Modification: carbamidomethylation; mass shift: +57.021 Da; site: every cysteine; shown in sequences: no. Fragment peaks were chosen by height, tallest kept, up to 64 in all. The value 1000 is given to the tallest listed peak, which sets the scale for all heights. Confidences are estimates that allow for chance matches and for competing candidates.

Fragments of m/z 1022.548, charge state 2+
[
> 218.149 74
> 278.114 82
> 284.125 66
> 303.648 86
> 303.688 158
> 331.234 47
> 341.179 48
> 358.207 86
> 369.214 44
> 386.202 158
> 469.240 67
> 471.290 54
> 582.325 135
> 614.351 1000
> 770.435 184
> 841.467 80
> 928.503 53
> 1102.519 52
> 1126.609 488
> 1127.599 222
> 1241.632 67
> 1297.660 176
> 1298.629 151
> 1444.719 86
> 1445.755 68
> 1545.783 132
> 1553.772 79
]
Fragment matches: 218.149 y2, 284.125 int PAD, 331.234 y3, 358.207 a5, 386.202 b5, 582.325 b7-H2O, 614.351 y6, 770.435 y8, 841.467 y9, 928.503 y10, 1126.609 y12, 1297.660 y14, 1444.719 y15, 1545.783 y16
Plausible peptides:
1. AGSGLLTFGNPTSAGVPADIAK, 99%
Mods: none; Observed mass: 2043.081 Da

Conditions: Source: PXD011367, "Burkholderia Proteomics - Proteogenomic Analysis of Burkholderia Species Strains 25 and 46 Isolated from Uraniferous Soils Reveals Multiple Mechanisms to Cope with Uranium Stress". The sample was obtained from Burkholderia sp. H5.7(2011). Experimental condition: strain: SRS-46; genome: SAMN08567954; material: cells; treatment: uranyl nitrate; dose: 1000 µM uranium; time: 1 day; medium: 4 M medium with 0.04% yeast extract. Digested with trypsin. Instrument used: Q Exactive.